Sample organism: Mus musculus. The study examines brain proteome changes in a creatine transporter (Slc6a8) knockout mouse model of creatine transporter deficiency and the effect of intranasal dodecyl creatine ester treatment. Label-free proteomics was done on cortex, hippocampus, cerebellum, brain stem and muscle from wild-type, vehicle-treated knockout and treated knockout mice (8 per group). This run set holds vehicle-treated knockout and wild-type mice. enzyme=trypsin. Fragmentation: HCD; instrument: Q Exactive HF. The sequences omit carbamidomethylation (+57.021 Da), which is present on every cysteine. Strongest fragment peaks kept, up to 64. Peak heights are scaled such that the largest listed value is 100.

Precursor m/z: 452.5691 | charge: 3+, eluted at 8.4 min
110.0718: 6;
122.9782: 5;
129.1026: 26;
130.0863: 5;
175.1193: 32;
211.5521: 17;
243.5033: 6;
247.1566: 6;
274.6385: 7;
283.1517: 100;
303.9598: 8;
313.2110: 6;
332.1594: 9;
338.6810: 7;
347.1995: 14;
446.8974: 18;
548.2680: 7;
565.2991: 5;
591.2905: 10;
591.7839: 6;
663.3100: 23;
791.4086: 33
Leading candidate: RRHDKPDFER, 0.90
PTMs: none
Monoisotopic mass: 1354.6854 Da
Precursor mass error: +0.0 ppm
Source protein: Titin (Ttn, A2ASS6)
Location: 17123-17132
Species: Mus musculus
Precursor neutral mass: 1354.685 Da
Order not fixed by the main ion series: H3-D4, P6-E9
Fragment assignments: 175.1193 is y1 | 663.3100 is y5 | 332.1594 is y5^2 | 791.4086 is y6 | 313.2110 is b2 | 565.2991 is b4 | 283.1517 is b4^2 | 347.1995 is b5^2 | 591.2905 is b9^2 | 591.7839 is y9-NH3^2 | 548.2680 is b4-NH3 | 274.6385 is b4-NH3^2 | 446.8974 is prec-NH3^3 | 110.0718 is H immonium